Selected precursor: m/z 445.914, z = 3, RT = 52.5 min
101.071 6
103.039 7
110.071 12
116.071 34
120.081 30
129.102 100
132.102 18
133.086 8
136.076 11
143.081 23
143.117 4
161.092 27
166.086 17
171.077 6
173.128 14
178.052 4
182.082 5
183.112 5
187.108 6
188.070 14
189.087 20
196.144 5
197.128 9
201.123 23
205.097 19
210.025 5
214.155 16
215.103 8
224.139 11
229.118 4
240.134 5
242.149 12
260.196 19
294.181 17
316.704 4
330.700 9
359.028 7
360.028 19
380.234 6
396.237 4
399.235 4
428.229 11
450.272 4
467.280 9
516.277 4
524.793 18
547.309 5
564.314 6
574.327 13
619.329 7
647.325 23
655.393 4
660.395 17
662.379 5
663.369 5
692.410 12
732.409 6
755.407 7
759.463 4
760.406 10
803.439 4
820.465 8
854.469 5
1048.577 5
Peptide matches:
- STVDIQKNGVKF | almost certain, 99%
Modified residues: none | Theoretical neutral mass: 1334.7194 Da | Share of listed intensity explained: 29% | Cleavages seen: 10 of 11 | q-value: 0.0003 | Precursor neutral mass: 1334.720 Da | Order taken from the database: S1-T2
Fragment assignments:
120.081	immonium F
161.092	a2
189.087	b2
524.793	y9^2+
166.086	y1
294.181	y2
574.327	y10^2+
692.410	y6
197.128	y3^2+
467.280	y8^2+
820.465	y7
101.071	immonium Q
564.314	y5
171.077	b2-18
1048.577	y9
516.277	y9-17^2+
803.439	y7-17
399.235	int KNGV
450.272	y4

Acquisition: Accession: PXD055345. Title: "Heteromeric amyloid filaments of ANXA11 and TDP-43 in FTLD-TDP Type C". The biological source of the sample is Homo sapiens. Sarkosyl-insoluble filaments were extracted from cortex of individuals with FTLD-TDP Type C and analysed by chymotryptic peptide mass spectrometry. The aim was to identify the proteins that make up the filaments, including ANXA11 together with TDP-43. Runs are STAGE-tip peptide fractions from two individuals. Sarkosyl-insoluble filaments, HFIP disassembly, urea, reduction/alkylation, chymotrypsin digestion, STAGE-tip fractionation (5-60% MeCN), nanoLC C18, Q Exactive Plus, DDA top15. Sample details: material: prefrontal cortex, sarkosyl-insoluble filament extract; clinical group: FTLD-TDP type C; extract: sarkosyl-insoluble, chymotrypsin digest; fraction: 3. Proteolytic enzyme: chymotrypsin. Instrument = Q Exactive Plus; fragmentation = HCD.